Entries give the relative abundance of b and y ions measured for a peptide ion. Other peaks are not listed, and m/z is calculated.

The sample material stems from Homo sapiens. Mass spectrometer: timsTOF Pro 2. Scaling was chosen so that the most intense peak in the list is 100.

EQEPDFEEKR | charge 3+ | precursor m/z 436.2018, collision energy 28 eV
354.687	69 [y5^2+]
432.257	97 [y3]
460.727	81 [y7^2+]
525.249	100 [y8^2+]
561.299	50 [y4]
708.367	43 [y5]
823.394	68 [y6]

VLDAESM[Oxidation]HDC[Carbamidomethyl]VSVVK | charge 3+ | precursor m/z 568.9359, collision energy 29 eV
328.187	45 [b3]
345.250	55 [y3]
432.282	46 [y4]
653.792	40 [y11^2+]
689.310	63 [y12^2+]
746.824	41 [y13^2+]
803.366	100 [y14^2+]
943.467	25 [y8]

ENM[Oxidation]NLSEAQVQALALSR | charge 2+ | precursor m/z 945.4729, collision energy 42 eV
391.128	79 [b3]
446.272	59 [y4]
505.171	46 [b4]
559.356	54 [y5]
618.255	83 [b5]
630.393	100 [y6]
758.452	63 [y7]
857.520	45 [y8]
905.367	83 [b8]
985.579	57 [y9]
1033.426	71 [b9]
1056.616	62 [y10]
1185.659	27 [y11]
1331.590	51 [b12]
1515.711	38 [b14]

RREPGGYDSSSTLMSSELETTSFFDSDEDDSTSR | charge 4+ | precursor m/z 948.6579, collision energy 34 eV
405.167	95 [y7^2+]
450.231	66 [y4]
637.244	100 [y11^2+]
680.285	23 [y6]
924.354	50 [y8]
1011.386	56 [y9]
1143.021	87 [b21^2+]
1260.071	77 [b23^2+]
1273.481	65 [y11]
1507.582	81 [y13]

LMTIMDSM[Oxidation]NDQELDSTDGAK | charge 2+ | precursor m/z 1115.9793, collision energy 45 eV
275.171	89 [y3]
346.180	93 [b3]
459.264	11 [b4]
491.246	54 [y5]
578.278	38 [y6]
590.304	32 [b5]
693.305	100 [y7]
705.331	62 [b6]
806.389	70 [y8]
1063.490	84 [y10]
1168.468	52 [b10]
1439.595	14 [y13]

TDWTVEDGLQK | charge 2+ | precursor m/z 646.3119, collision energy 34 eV
504.209	100 [b4]
560.304	52 [y5]
689.346	78 [y6]
788.415	90 [y7]
889.463	57 [y8]
1075.542	17 [y9]